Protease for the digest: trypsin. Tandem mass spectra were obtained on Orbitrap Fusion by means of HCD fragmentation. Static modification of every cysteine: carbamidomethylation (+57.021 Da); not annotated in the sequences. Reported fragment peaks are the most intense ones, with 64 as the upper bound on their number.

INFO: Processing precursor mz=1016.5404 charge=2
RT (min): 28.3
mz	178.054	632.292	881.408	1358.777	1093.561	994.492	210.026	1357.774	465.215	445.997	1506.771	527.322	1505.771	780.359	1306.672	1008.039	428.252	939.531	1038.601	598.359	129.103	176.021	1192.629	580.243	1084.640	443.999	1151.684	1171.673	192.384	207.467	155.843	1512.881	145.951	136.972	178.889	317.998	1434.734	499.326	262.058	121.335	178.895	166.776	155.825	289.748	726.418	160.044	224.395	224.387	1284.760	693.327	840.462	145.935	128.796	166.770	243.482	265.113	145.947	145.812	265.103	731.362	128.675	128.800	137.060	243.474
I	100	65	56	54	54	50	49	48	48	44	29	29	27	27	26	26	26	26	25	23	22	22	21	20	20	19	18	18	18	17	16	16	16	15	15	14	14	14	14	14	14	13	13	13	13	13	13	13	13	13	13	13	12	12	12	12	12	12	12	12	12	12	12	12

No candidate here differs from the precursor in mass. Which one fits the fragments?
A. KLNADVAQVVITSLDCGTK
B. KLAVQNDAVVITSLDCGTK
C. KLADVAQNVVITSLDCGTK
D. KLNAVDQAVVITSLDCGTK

C, that is, KLADVAQNVVITSLDCGTK.

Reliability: 99%
Fragment matches:
465.215 → y4
580.243 → y5 +D
693.327 → y6 +L
780.359 → y7 +S
881.408 → y8 +T
994.492 → y9 +I
1093.561 → y10 +V
1192.629 → y11 +V
1306.672 → y12 +N
1434.734 → y13 +Q
1505.771 → y14 +A
428.252 → b4
527.322 → b5 +V
598.359 → b6 +A
726.418 → b7 +Q
840.462 → b8 +N
939.531 → b9 +V
1038.601 → b10 +V
1151.684 → b11 +I
129.103 → y1-18
499.326 → a5
1008.039 → parent-17(2+)
1506.771 → y14 iso1